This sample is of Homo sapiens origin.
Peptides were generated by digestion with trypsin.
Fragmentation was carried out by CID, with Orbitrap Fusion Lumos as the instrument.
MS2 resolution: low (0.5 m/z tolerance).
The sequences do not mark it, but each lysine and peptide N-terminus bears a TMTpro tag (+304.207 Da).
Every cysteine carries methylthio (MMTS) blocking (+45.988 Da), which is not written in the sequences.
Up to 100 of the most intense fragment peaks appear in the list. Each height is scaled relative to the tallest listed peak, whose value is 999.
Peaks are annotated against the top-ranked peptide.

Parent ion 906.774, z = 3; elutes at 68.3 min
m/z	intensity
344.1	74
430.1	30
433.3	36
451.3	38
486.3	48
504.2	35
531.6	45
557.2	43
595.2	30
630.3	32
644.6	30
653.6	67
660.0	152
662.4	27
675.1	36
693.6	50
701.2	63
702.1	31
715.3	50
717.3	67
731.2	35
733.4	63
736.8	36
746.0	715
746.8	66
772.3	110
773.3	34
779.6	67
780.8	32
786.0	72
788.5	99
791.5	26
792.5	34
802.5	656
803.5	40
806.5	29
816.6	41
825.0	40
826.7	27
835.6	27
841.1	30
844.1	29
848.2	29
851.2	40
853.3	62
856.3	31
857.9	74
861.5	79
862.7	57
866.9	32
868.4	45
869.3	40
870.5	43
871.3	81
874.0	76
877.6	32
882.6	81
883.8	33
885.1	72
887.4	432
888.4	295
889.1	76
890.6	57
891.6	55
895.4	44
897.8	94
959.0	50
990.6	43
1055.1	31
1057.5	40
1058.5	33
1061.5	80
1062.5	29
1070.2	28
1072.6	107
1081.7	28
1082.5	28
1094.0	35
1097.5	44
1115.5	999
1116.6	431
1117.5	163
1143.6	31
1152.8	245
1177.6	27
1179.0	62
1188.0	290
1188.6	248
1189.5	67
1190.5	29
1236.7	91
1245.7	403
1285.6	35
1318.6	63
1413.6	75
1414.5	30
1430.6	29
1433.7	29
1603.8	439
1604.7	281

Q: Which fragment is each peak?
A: y3 +DPL (344.1), y6 +AAA (557.2), y8 +SA (715.3), y12 (1115.5), y14 +GL (1285.6), b1 +Q (433.3), b2 +A (504.2), b4 +SA (662.4), b5 +A (733.4), b6 +Q (861.5), b7 +E (990.6), b8 +A (1061.5), b10 +QE (1318.6), b10++ (660.0), b11 +D (1433.7), b12++ +G (746.0), b13 +L (1603.8), b21++ (1152.8), b22++ +A (1188.0), b23++ +D (1245.7), b19-H2O++ (1072.6), b23-H2O++ (1236.7), b13++ or y9 (802.5), b8 13C (1062.5), y12 13C (1116.6), b13 13C (1604.7)

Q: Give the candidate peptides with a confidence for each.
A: QASAAQEAQEDGLPDTSSAAAADPL [0.99]